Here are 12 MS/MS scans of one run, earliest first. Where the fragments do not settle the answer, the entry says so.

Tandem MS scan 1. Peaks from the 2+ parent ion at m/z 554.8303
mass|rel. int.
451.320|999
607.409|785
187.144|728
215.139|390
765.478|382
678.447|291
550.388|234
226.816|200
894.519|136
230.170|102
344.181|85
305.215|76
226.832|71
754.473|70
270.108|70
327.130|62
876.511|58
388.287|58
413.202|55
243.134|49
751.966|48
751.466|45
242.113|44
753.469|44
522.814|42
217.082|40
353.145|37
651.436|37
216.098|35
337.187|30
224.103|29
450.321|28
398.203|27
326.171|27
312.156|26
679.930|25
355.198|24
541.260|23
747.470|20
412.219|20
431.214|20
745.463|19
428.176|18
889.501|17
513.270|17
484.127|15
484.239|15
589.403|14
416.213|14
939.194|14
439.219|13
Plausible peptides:
1. TLESAGVK[+304.2071]: 0.99
Matched intensity: 78%
Peak annotations:
187.144: a2
215.139: b2
216.098: internal-SAG
217.082: internal-ES
243.134: internal-LE
305.215: cleaved tag
326.171: b3-H2O
344.181: b3
413.202: b4-H2O
431.214: b4
451.320: y1
484.239: b5-H2O
541.260: b6-H2O
550.388: y2
589.403: y3-H2O
607.409: y3
678.447: y4
747.470: y5-H2O
765.478: y5
876.511: y6-H2O
894.519: y6

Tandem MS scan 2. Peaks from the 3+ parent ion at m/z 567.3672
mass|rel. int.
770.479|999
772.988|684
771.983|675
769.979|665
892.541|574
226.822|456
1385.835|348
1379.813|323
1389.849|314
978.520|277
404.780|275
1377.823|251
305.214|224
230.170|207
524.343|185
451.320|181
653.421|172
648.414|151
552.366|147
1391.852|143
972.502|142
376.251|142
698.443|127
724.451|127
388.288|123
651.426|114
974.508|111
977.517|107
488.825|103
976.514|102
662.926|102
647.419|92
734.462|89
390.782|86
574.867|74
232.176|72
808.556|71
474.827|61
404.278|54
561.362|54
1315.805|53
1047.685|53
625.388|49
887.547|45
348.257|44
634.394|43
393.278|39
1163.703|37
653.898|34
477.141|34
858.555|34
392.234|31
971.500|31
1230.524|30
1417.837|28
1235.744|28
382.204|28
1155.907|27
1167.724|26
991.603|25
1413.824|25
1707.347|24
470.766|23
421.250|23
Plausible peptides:
1. [+304.2071]-AK[+304.2071]PAATTK[+304.2071]: 0.99
Matched intensity: 24%
Peak annotations:
305.214: cleaved tag
348.257: a1
376.251: b1
404.780: b2++
451.320: y1
488.825: b4++
524.343: b5++
552.366: y2
561.362: p-H2O+++
574.867: b6++
625.388: b7++
662.926: y7++
724.451: y4
808.556: b2
892.541: y6
1047.685: b5

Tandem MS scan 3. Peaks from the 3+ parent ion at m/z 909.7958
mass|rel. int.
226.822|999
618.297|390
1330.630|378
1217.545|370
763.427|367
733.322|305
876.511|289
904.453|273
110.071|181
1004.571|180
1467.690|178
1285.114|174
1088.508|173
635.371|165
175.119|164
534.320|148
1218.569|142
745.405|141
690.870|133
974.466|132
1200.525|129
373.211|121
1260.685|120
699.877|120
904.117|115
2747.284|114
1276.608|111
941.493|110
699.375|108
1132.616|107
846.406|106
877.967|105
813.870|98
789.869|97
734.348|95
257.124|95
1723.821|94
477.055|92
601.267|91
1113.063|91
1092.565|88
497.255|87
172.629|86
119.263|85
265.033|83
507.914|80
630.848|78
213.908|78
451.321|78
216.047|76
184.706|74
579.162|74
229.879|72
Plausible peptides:
1. [+304.2071]-TQTQLQQQHLENQIN[+0.9840]NNSQR: 0.99
Matched intensity: 62%
Peak annotations:
110.071: Imm-H
175.119: y1
257.124: internal-QQ
534.320: b2
601.267: y5-NH3
618.297: y5
635.371: b3
690.870: b9-NH3++
699.375: b9++
699.877: b9++ isotope
733.322: y6
734.348: y12++
763.427: b4
789.869: y13-NH3++
846.406: y7
876.511: b5
904.117: p-NH3+++
904.453: p-NH3+++ isotope
941.493: b13++
974.466: y8
1004.571: b6
1088.508: y9
1132.616: b7
1200.525: y10-NH3
1217.545: y10
1260.685: b8
1330.630: y11
1467.690: y12
1723.821: y14

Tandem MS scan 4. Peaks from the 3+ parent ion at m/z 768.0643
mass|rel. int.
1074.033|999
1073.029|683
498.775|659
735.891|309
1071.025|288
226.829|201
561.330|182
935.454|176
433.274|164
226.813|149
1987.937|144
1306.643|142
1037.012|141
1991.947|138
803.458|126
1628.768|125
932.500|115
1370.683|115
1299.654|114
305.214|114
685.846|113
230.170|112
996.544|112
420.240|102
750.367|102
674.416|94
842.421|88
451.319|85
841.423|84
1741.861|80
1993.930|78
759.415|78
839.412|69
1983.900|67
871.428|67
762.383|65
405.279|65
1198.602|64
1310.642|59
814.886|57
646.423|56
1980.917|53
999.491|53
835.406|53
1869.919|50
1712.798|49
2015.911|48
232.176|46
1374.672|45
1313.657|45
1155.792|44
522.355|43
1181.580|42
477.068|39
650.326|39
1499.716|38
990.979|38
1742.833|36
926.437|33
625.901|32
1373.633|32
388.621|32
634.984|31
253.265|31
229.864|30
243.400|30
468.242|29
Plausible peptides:
1. [+304.2071]-QQIEEATSDYD[-18.0106]REK[+304.2071]: 0.60
2. [+304.2071]-QQIEEATSDYDRE[-18.0106]K[+304.2071]: 0.30
3. something else: 0.10
Peak annotations (top candidate):
305.214: cleaved tag
405.279: a1
433.274: b1
451.319: y1
498.775: y5++
561.330: b2
646.423: a3
650.326: y8++
674.416: b3
685.846: y9++
750.367: y10++
762.383: p-NH3+++
803.458: b4
814.886: y11++
871.428: y12++
926.437: b13++
932.500: b5
935.454: y13++
996.544: y5
1181.580: y7-NH3
1198.602: y7
1299.654: y8
1306.643: b9
1370.683: y9
1499.716: y10
1628.768: y11
1741.861: y12
1869.919: y13

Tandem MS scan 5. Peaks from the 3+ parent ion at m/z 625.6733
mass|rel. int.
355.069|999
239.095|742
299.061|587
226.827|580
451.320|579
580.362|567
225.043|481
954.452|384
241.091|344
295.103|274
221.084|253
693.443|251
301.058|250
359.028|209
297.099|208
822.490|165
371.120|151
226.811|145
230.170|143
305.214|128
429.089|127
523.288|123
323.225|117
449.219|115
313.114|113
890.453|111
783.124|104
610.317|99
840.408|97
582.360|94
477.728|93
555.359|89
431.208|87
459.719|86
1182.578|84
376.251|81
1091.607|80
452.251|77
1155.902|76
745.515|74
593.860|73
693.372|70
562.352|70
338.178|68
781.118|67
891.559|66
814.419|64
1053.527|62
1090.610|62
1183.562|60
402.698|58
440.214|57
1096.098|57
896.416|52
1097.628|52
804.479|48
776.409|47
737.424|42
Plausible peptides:
1. [+304.2071]-M[+15.9949]ASTEGGVEIEK[+304.2071]: 0.99
Matched intensity: 27%
Peak annotations:
305.214: cleaved tag
451.320: y1
452.251: b1
523.288: b2
562.352: y2-H2O
580.362: y2
610.317: b3
693.443: y3
776.409: b5-CH4SO
804.479: y4-H2O
822.490: y4
840.408: b5
890.453: b7-CH4SO
954.452: b7
1053.527: b8

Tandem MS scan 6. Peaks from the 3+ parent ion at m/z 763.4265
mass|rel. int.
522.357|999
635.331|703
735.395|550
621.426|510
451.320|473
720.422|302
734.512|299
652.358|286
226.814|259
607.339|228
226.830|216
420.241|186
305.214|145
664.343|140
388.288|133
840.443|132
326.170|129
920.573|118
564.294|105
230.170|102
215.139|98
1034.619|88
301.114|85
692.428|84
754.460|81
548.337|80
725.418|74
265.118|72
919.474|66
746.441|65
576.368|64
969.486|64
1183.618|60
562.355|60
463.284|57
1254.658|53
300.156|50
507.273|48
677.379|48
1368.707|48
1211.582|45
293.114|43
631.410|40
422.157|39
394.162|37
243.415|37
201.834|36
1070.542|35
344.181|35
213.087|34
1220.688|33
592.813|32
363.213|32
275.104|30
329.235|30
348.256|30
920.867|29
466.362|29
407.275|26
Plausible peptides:
1. ITEYEK[+304.2071]DANGELVAK[+304.2071]: 0.99
Matched intensity: 45%
Peak annotations:
215.139: b2
300.156: internal-GEL
301.114: internal-DAN
305.214: cleaved tag
326.170: b3-H2O
344.181: b3
394.162: internal-TEY
422.157: internal-EYE
451.320: y1
522.357: y2
621.426: y3
677.379: internal-EK[+304.2071]D
725.418: internal-YEK[+304.2071]
734.512: y4
840.443: internal-YEK[+304.2071]D
919.474: b14++
920.573: y6
1034.619: y7
1183.618: b7
1220.688: y9
1254.658: b8
1368.707: b9

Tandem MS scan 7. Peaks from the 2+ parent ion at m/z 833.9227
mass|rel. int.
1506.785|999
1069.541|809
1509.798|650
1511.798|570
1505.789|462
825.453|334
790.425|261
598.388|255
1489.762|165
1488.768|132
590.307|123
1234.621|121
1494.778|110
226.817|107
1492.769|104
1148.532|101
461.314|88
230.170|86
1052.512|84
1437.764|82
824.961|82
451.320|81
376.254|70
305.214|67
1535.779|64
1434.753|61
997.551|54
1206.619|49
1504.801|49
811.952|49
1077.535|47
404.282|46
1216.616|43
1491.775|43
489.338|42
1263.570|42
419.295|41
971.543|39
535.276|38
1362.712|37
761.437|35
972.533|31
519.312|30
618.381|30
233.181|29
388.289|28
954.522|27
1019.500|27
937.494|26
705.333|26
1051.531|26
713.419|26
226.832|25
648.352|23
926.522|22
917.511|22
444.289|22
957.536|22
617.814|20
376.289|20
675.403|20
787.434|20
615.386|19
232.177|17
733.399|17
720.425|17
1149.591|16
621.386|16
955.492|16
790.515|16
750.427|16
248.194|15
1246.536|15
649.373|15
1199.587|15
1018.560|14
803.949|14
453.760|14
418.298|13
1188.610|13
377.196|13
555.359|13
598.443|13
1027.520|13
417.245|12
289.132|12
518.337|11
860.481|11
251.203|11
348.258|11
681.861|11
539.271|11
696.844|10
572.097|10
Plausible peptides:
1. [+304.2071]-VDQ[+0.9840]LSNDVNAMR: 0.80
2. something else: 0.20
Peak annotations:
289.132: y2-NH3
305.214: cleaved tag
376.289: a1
377.196: y3
404.282: b1
519.312: b2
590.307: y5
648.352: b3
705.333: y6
761.437: b4
1019.500: y9
1077.535: b7
1148.532: y10
1246.536: y11-NH3
1263.570: y11

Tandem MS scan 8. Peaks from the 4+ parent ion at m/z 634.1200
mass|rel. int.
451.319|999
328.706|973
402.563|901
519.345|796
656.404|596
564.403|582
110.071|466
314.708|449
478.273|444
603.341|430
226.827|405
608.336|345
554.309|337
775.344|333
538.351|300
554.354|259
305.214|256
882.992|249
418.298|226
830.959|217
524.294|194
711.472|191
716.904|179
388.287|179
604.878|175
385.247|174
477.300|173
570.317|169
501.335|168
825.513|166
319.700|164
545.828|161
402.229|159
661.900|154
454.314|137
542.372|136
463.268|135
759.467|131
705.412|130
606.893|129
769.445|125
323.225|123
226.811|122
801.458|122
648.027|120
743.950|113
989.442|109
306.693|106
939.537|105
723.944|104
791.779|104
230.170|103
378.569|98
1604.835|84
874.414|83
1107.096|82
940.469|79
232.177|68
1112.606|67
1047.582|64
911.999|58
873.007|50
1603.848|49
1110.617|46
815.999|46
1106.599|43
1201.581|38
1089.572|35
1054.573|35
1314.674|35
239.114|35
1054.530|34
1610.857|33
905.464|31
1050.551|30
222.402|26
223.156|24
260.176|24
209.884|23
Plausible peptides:
1. [+304.2071]-LTHIYDK[+304.2071]NN[+0.9840]NFLK[+304.2071]: 0.60
2. [+304.2071]-LTHIYDK[+304.2071]N[+0.9840]NNFLK[+304.2071]: 0.35
Peak annotations (top candidate):
110.071: Imm-H
239.114: internal-TH
305.214: cleaved tag
319.700: b3-H2O++
328.706: b3++
385.247: b4++
418.298: b1
451.319: y1
501.335: b2-H2O
519.345: b2
524.294: b6++
564.403: y2
570.317: b9+++
608.336: b10+++
656.404: b3
711.472: y3
743.950: y7++
801.458: y8++
825.513: y4
882.992: y9++
911.999: b10++
939.537: y10++
1047.582: b6

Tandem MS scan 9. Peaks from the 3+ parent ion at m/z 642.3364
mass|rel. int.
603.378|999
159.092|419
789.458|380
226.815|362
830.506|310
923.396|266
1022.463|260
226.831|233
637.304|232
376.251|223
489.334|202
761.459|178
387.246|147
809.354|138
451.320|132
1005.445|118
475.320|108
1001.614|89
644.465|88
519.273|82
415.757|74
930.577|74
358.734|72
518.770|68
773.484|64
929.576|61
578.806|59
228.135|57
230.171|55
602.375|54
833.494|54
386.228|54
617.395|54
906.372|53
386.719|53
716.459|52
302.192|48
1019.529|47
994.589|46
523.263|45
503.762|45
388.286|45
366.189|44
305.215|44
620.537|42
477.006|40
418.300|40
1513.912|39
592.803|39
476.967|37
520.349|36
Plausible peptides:
1. [+304.2071]-ALNWIVNGDNANYR with an M+1 precursor: 0.99
Matched intensity: 56%
Peak annotations:
159.092: Imm-W
228.135: internal-LN
305.215: cleaved tag
376.251: b1
489.334: b2
523.263: y4
603.378: b3
637.304: y5
761.459: a4
789.458: b4
809.354: y7
906.372: y8-NH3
923.396: y8
1001.614: b6
1005.445: y9-NH3
1022.463: y9

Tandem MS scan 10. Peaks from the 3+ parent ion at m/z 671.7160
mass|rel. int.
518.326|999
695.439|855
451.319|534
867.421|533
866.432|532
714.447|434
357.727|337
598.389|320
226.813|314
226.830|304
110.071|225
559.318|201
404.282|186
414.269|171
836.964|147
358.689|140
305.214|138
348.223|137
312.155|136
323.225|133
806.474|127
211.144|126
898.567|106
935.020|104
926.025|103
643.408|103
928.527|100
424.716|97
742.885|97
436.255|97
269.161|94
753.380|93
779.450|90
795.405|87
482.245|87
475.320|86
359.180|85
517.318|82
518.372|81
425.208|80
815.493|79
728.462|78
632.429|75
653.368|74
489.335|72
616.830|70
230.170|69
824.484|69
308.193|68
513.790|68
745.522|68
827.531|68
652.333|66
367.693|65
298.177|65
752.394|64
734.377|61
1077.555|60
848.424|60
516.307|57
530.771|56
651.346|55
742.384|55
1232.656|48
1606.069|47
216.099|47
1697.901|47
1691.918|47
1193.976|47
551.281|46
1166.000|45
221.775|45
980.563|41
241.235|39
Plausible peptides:
1. [+304.2071]-MNTTNPLLQ[+0.9840]PFK[+304.2071]: 0.90
Matched intensity: 29%
Peak annotations:
305.214: cleaved tag
348.223: y3++
436.255: b1
451.319: y1
517.318: y6-NH3++
598.389: y2
651.346: b3
695.439: y3
734.377: b4-H2O
752.394: b4
806.474: y4-H2O
824.484: y4
848.424: b5-H2O
866.432: b5

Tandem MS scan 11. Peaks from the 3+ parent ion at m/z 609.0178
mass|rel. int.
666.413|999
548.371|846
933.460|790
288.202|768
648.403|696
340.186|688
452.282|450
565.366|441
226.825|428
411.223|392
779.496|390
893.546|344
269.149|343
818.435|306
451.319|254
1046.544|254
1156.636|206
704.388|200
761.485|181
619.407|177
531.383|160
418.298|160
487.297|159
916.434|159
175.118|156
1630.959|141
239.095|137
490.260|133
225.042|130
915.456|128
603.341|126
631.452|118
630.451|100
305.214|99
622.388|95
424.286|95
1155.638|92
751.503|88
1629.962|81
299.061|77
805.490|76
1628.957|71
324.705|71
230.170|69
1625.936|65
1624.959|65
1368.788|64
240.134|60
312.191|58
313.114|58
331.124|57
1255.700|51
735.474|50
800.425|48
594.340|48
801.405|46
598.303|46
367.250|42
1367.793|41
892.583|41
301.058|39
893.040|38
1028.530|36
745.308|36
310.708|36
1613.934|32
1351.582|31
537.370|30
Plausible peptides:
1. [+304.2071]-FITIIN[+0.9840]NTLSDIR: 0.90
Matched intensity: 52%
Peak annotations:
175.118: y1
288.202: y2
305.214: cleaved tag
313.114: internal-N[+0.9840]NT-H2O
331.124: internal-N[+0.9840]NT
424.286: a1
452.282: b1
490.260: y4
537.370: a2
565.366: b2
603.341: y5
648.403: b3-H2O
666.413: b3
704.388: y6
751.503: a4
761.485: b4-H2O
779.496: b4
800.425: y7-H2O
801.405: y7-NH3
818.435: y7
892.583: b5
915.456: y8-H2O
916.434: y8-NH3
933.460: y8
1028.530: y9-H2O
1046.544: y9

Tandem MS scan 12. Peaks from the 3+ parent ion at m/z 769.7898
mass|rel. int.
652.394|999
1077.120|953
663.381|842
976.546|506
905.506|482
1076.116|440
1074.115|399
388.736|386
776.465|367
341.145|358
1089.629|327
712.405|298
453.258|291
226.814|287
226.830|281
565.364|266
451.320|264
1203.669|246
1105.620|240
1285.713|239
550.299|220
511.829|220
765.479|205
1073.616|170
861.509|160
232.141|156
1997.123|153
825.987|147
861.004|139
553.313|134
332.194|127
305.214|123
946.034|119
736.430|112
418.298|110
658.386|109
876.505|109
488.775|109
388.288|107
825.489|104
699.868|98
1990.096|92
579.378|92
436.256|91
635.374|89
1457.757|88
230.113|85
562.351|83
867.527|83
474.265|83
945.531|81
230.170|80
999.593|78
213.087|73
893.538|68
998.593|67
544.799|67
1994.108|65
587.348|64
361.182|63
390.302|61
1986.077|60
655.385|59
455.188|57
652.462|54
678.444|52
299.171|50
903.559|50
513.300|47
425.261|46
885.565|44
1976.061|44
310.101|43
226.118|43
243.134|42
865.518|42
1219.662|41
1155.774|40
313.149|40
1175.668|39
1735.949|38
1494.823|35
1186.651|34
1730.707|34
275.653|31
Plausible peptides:
1. [+304.2071]-LK[+304.2071]GN[+0.9840]TGENLLALLEGR: 0.98
Matched intensity: 20%
Peak annotations:
232.141: y2
305.214: cleaved tag
361.182: y3
390.302: a1
418.298: b1
474.265: y4
511.829: b4++
562.351: b5++
587.348: y5
655.385: b7++
658.386: y6
712.405: b8++
825.489: b10++
825.987: b10++ isotope
861.004: b11++
861.509: b11++ isotope
867.527: y8-NH3
945.531: y15++
946.034: y15++ isotope
998.593: y9
999.593: y9 isotope
1285.713: y12
1457.757: y14

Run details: The proteins had been digested by trypsin. The instrument was Orbitrap Fusion Lumos.